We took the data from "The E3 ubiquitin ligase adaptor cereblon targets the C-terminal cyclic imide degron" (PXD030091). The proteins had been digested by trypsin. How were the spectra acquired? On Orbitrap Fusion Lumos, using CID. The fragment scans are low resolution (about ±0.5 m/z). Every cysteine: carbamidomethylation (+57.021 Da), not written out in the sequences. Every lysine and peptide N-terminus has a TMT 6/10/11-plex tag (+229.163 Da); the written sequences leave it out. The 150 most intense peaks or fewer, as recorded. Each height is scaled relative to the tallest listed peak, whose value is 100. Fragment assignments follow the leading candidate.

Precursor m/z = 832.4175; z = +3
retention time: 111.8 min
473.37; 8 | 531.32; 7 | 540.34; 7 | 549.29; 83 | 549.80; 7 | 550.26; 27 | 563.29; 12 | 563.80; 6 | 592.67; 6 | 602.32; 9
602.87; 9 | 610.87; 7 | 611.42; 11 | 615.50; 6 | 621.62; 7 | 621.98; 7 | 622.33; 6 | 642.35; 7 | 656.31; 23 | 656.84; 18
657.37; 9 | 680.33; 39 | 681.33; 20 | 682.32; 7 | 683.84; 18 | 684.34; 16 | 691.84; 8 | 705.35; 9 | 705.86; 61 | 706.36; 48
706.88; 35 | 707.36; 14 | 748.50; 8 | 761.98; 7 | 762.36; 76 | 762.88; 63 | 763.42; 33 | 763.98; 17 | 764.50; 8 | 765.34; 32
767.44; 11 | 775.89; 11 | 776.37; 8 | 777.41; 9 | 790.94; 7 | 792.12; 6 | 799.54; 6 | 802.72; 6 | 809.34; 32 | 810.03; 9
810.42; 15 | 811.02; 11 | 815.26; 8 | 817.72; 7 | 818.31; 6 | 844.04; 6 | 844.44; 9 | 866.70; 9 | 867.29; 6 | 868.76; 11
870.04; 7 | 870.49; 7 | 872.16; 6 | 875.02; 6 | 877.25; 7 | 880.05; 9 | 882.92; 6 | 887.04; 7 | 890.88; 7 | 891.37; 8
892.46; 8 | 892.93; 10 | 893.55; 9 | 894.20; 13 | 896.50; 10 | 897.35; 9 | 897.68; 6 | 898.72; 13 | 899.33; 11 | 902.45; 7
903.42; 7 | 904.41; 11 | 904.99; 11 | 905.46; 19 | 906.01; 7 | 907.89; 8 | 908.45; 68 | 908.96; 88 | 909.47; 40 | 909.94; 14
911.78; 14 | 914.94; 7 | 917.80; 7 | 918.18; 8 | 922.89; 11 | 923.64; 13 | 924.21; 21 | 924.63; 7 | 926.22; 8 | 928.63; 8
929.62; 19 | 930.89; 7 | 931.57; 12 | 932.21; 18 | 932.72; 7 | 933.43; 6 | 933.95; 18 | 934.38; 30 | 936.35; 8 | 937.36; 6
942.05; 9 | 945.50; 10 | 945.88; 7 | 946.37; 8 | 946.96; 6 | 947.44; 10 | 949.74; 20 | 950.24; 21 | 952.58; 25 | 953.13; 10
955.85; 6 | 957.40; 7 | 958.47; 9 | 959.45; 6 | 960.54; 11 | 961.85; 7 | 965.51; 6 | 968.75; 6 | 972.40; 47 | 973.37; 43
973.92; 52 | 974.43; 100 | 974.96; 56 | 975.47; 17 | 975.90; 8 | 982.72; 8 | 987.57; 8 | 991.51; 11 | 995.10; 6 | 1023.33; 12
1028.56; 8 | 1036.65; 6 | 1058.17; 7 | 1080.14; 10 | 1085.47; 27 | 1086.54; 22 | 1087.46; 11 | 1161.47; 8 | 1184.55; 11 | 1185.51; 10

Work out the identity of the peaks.
549.29: y4 | 563.29: b8^2 | 656.31: b9^2 | 680.33: y5 | 681.33: y5 13C | 705.86: b10^2 | 762.36: b11^2 | 809.34: y6 | 908.96: b13^2 | 965.51: b7 | 972.40: y7 | 974.43: b14^2 | 1085.47: y8 | 1086.54: y8 13C | 1184.55: y9 | 1185.51: y9 13C

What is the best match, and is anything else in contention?
- SLHVLEGCWVLYEMPNYR (prob. 0.99)

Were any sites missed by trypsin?
The peptide contains none.

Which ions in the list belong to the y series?
y4, y5, y6, y7, y8 and y9.

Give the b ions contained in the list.
b7, b8, b9, b10, b11, b13 and b14.